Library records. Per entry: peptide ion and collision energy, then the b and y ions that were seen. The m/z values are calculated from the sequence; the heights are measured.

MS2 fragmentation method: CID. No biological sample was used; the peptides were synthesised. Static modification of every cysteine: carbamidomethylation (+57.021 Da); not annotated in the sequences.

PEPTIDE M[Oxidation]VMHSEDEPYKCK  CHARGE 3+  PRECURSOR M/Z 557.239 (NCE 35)
247.111 (7) b2+
258.109 (1) b4++
299.655 (2) y4++
301.625 (1) b5++
307.143 (8) y2+
348.181 (34) y5++
366.146 (1) b6++
378.152 (7) b3+
412.702 (33) y6++
423.660 (8) b7++
435.238 (8) y3+
470.216 (14) y7++
488.181 (8) b8++
515.211 (7) b4+
534.737 (14) y8++
536.707 (100) b9++
578.253 (11) y9++
598.302 (8) y4+
602.242 (3) b5+
646.782 (24) y10++
682.286 (2) b11++
695.354 (24) y5+
712.303 (54) y11++
731.285 (9) b6+
761.837 (10) y12++
824.397 (2) y6+
846.312 (50) b7+
939.424 (3) y7+
975.355 (11) b8+

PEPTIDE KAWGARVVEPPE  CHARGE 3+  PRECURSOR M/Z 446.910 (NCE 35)
148.060 (9) y1+
245.113 (18) y2+
342.166 (42) y3+
434.761 (15) b8++
471.209 (2) y4+
499.283 (100) b9++
547.809 (98) b10++
596.335 (48) b11++
605.814 (3) y11++

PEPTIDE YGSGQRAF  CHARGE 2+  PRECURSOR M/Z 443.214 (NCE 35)
166.086 (37) y1+
221.092 (59) b2+
237.123 (7) y2+
261.145 (4) y4++
308.124 (26) b3+
333.172 (22) y6++
360.675 (41) b7++
361.683 (7) y7++
365.146 (7) b4+
393.224 (22) y3+
493.204 (7) b5+
521.283 (19) y4+
578.305 (48) y5+
649.305 (11) b6+
665.337 (100) y6+
720.342 (41) b7+
722.358 (41) y7+